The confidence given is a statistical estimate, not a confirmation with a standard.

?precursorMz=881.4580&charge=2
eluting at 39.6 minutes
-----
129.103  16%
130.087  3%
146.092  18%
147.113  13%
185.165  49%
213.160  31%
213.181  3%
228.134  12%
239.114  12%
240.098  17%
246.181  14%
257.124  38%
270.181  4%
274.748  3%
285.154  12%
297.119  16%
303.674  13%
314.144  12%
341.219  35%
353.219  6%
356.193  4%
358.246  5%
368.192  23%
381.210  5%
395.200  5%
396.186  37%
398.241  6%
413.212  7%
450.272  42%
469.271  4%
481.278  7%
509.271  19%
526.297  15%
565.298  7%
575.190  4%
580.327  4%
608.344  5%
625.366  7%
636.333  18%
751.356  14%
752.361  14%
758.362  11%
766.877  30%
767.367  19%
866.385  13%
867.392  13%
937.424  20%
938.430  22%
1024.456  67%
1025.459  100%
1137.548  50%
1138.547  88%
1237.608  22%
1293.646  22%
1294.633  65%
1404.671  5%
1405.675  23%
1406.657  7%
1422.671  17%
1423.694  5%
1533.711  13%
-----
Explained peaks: y1-H2O (129.103) | y1-NH3 (130.087) | y1 (147.113) | a2 (185.165) | b2 (213.160) | int(VQ) (228.134) | y2 (246.181) | int(QQ) (257.124) | int(GVI) (270.181) | int(QGV) (285.154) | int(QQG) (314.144) | b3 (341.219) | int(VQQ) (356.193) | int(QGVI) (398.241) | int(VQQG) (413.212) | y4 (450.272) | b4 (469.271) | b5-NH3 (509.271) | b5 (526.297) | y5 (565.298) | b6-NH3 (608.344) | b6 (625.366) | y6 (636.333) | y7 (751.356) | y8 (866.385) | y8 13C (867.392) | y9 (937.424) | y9 13C (938.430) | y10 (1024.456) | y11 (1137.548) | y13 (1293.646) | b13-H2O (1294.633) | y14-NH3 (1404.671)
Top candidate: LVQQGVISADDADGFVK
Confidence in the match: secure
Calculated mass: 1760.8945 Da | Share of listed intensity explained: 56% | Backbone bonds with an ion: 14 of 16 | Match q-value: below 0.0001 | Protein match: 2-oxoglutarate dehydrogenase E1 component (sucA, A0A103QVG9) | Order not shown by the fragments: L1-V2, G14-F15

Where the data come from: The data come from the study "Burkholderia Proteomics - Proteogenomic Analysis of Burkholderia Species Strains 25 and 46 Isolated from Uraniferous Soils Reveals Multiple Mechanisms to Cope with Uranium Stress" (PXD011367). Taxon: Burkholderia sp. H5.7(2011). The protease here was trypsin. Instrument of acquisition: Q Exactive.